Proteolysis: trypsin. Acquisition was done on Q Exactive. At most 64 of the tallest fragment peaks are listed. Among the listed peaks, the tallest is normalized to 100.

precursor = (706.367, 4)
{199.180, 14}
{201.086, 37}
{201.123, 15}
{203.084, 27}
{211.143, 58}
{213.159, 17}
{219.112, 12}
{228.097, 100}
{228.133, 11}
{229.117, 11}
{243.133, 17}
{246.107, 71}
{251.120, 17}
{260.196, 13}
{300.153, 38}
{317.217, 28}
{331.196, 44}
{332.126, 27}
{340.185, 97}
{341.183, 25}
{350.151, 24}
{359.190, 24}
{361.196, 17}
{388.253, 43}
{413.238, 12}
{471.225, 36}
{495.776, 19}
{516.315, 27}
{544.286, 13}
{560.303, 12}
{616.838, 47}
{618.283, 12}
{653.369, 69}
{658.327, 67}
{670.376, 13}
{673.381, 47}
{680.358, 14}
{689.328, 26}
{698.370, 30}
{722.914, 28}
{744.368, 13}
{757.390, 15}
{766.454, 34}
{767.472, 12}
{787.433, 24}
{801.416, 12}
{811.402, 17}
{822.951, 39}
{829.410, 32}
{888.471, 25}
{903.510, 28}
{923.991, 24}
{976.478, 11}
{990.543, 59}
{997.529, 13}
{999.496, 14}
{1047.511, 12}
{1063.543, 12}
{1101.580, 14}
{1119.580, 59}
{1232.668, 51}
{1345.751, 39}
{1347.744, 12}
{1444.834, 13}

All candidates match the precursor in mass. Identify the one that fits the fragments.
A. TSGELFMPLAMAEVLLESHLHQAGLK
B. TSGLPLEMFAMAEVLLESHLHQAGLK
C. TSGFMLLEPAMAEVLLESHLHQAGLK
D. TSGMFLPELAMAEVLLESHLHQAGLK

Option B. Matches (b and y ions) = 24 for A, 28 for B, 24 for C and 24 for D.

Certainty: 99%
Ions assigned: 228.097: b3-H2O+ | 340.185: int(PLE) | 246.107: b3+ | 653.369: y6+ | 1119.580: y10+ | 990.543: y9+ | 211.143: int(LP) | 1232.668: y11+ | 673.381: y12++ | 616.838: y11++ | 331.196: a4+ | 388.253: y4+ | 1345.751: y12+ | 822.951: y15++ | 300.153: int(AEV) | 201.086: int(AE) | 471.225: int(PLEM) | 766.454: y7+ | 829.410: b8+ | 698.370: b7+ | 317.217: y3+ | 903.510: y8+ | 722.914: y13++ | 516.315: y5+ | 332.126: int(MAE) | 203.084: int(AM) | 689.328: int(PLEMFA) | 888.471: y16++ | 341.183: b4-H2O+ | 359.190: b4+ | 923.991: y17++ | 787.433: y14++ | 350.151: int(MFA) | 495.776: y9++ | 243.133: int(LE) | 811.402: b8-H2O+ | 213.159: int(VL) | 201.123: int(EV-CO) | 1101.580: y10-H2O+ | 680.358: b7-H2O+ | 1444.834: y13+ | 997.529: y18++ | 260.196: y2+ | 670.376: a7+ | 413.238: int(AEVL) | 801.416: a8+ | 1047.511: b10+ | 219.112: int(FA) | 560.303: y10++ | 976.478: b9+ | 229.117: int(EV)